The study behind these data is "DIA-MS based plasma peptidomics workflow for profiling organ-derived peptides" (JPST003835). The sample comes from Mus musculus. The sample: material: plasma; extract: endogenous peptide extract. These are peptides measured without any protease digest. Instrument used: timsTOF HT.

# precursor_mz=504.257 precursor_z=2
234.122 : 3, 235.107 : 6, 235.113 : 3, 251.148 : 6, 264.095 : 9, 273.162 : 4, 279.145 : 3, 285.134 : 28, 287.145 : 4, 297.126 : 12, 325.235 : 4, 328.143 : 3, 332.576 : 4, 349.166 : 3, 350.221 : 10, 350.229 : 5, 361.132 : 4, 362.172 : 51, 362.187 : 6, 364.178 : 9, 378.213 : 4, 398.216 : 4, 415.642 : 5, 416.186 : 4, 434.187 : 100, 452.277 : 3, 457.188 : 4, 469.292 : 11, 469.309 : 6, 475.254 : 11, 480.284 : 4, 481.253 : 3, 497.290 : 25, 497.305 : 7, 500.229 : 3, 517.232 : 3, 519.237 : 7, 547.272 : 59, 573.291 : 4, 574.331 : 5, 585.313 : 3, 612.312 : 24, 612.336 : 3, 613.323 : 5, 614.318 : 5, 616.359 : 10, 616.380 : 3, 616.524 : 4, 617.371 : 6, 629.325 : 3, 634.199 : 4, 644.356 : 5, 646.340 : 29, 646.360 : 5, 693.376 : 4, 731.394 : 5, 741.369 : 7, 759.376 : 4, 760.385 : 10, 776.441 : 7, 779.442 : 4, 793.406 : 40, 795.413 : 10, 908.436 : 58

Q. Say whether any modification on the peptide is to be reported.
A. None to report.

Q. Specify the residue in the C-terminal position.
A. Methionine, M.

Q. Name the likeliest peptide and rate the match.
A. VDFVIHFM
Certainty: 99%

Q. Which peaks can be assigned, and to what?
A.
434.187,y3
547.272,y4
908.436,y7
362.172,b3
793.406,y6
646.340,y5
285.134,int HF
497.290,int FVIH
297.126,y2
475.254,int DFVI
350.221,int VIH
574.331,b5
693.376,b6-H2O

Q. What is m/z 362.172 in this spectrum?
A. That peak, m/z 362.172, is b3: the first 3 residues (VDF), charge 1+.

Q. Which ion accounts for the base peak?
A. At m/z 434.187: y3, corresponding to the last 3 residues (HFM), charge 1+.

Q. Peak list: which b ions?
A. b3 and b5.